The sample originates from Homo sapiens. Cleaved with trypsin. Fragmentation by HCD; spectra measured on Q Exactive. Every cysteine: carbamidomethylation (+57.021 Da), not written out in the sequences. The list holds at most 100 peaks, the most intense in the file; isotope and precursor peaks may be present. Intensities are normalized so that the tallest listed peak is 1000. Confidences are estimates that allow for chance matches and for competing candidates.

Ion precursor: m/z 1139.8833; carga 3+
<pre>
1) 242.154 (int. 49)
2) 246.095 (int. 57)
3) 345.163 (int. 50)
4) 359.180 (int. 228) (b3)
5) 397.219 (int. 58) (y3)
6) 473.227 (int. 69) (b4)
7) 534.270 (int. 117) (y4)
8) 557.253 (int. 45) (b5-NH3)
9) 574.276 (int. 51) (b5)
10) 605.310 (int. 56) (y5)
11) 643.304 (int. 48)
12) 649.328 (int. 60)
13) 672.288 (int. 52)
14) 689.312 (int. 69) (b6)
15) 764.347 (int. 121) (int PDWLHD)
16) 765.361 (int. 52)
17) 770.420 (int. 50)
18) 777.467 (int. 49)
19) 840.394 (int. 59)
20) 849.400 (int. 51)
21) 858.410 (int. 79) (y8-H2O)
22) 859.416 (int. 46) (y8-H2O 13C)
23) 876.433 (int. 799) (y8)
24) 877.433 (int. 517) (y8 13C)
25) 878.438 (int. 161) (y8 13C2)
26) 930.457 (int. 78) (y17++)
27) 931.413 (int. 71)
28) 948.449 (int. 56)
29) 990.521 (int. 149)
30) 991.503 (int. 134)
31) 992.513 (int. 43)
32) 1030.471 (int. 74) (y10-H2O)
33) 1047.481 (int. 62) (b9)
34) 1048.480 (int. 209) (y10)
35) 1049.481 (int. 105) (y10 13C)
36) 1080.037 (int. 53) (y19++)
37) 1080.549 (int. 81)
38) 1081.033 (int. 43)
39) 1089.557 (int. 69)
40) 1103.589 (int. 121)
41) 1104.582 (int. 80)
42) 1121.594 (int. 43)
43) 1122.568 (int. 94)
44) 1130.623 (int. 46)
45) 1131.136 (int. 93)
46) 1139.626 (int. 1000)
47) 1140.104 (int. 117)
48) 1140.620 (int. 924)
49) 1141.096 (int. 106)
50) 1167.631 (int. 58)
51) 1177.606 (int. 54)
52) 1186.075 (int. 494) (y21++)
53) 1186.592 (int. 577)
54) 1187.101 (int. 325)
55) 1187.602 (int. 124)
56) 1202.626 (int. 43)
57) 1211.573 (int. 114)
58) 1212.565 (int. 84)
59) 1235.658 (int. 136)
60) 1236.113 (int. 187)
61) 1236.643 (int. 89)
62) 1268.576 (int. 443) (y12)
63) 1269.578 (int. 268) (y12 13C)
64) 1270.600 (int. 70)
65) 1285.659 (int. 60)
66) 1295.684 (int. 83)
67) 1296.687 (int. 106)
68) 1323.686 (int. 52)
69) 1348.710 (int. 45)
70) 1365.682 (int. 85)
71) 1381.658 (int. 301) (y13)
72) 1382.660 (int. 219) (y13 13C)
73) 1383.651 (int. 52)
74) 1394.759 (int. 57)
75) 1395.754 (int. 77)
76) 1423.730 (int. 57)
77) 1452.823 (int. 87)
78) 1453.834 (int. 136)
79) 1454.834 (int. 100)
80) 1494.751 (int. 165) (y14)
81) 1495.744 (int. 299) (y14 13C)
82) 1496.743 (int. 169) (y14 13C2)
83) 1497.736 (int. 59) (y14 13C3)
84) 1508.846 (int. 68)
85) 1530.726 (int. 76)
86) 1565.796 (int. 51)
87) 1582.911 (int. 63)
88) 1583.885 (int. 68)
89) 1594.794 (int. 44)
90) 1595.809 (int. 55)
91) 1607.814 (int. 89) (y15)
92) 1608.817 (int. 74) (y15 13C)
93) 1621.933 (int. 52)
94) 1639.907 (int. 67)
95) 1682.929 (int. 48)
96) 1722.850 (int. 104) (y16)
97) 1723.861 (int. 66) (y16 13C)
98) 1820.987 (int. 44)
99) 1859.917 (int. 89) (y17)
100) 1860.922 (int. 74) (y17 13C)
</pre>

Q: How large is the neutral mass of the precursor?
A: (m/z − 1.00728) × 3 = 3416.628 Da.

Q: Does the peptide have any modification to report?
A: No, none.

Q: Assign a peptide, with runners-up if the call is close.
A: NLMNTDCVVPDWLHDIILGYGDPSSAHYSK
Match confidence: 99%
Other contenders: -

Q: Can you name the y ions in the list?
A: y3, y4, y5, y8, y10, y12, y13, y14, y15, y16, y17, y19 and y21.

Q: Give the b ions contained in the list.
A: b3, b4, b5, b6 and b9.

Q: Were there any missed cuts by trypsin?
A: Zero missed sites.

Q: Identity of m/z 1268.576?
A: m/z 1268.576 is due to y12, that is, the last 12 residues (GYGDPSSAHYSK), charge 1+.